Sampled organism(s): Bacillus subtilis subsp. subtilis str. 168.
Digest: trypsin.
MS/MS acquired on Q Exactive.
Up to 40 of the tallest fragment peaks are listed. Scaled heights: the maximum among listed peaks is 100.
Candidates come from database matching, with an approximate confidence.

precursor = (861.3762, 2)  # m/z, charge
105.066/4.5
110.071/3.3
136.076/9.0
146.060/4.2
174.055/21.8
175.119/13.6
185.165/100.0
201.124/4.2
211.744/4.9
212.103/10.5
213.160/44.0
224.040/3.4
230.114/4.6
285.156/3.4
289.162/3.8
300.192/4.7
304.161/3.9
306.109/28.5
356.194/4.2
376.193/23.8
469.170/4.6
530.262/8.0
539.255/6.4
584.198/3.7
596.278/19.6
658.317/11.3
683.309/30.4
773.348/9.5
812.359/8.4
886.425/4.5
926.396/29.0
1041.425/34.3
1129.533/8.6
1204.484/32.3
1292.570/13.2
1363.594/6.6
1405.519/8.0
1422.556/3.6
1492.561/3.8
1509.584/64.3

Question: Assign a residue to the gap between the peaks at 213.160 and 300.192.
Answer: The spacing of 87.032 matches serine (S), whose residue mass is 87.032.

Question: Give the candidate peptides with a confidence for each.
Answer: VISW[+31.9898]YDNESGYSNR (confidence 0.90)

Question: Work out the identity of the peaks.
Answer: 175.119: y1, 289.162: y2, 376.193: y3, 539.255: y4, 596.278: y5, 683.309: y6, 812.359: y7, 926.396: y8, 1041.425: y9, 1204.484: y10, 1422.556: y11, 1509.584: y12, 213.160: b2, 300.192: b3, 1405.519: y11-NH3, 1492.561: y12-NH3, 185.165: a2, 201.124: internal-IS, 306.109: internal-SW[+31.9898], 469.170: internal-SW[+31.9898]Y, 584.198: internal-SW[+31.9898]YD, 136.076: imm. Y

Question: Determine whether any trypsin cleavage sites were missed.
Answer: No site was missed.

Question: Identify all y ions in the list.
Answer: y1, y2, y3, y4, y5, y6, y7, y8, y9, y10, y11 and y12.

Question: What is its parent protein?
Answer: Glyceraldehyde-3-phosphate dehydrogenase 1 (gapA, P09124), residues 309 to 322.

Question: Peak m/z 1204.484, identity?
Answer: Identity of m/z 1204.484: y10 - the last 10 residues (YDNESGYSNR), charge 1+.